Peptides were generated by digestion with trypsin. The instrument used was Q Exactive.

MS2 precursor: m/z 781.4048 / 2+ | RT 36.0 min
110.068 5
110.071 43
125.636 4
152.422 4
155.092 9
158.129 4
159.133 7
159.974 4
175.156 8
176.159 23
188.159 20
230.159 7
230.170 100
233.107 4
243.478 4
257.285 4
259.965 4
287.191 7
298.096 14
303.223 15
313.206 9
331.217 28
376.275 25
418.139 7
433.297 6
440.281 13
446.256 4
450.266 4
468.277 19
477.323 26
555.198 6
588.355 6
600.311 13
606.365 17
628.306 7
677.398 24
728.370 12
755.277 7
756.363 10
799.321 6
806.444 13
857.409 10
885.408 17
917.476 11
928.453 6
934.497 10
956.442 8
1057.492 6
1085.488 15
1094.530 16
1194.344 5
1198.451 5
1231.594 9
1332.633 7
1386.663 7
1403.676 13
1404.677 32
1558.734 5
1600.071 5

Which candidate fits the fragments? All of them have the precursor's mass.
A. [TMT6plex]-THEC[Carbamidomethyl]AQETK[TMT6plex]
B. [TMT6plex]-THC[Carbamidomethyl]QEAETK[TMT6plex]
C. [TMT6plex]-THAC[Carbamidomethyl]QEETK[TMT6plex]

B, i.e. [TMT6plex]-THC[Carbamidomethyl]QEAETK[TMT6plex]. The b and y ion matches total 9 for A, 15 for B and 9 for C.

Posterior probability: 99%
Fragment ions: 110.071 -> immonium H | 230.170 -> cleaved tag | 298.096 -> int HC[Carbamidomethyl] | 303.223 -> a1 | 331.217 -> b1 | 376.275 -> y1 | 418.139 -> int C[Carbamidomethyl]QE | 440.281 -> a2 | 450.266 -> b2-H2O | 468.277 -> b2 | 477.323 -> y2 | 555.198 -> int HC[Carbamidomethyl]QE | 588.355 -> y3-H2O | 600.311 -> a3 | 606.365 -> y3 | 628.306 -> b3 | 677.398 -> y4 | 728.370 -> a4 | 756.363 -> b4 | 806.444 -> y5 | 857.409 -> a5 | 885.408 -> b5 | 917.476 -> y6-NH3 | 928.453 -> a6 | 934.497 -> y6 | 956.442 -> b6 | 1057.492 -> a7 | 1085.488 -> b7 | 1094.530 -> y7 | 1231.594 -> y8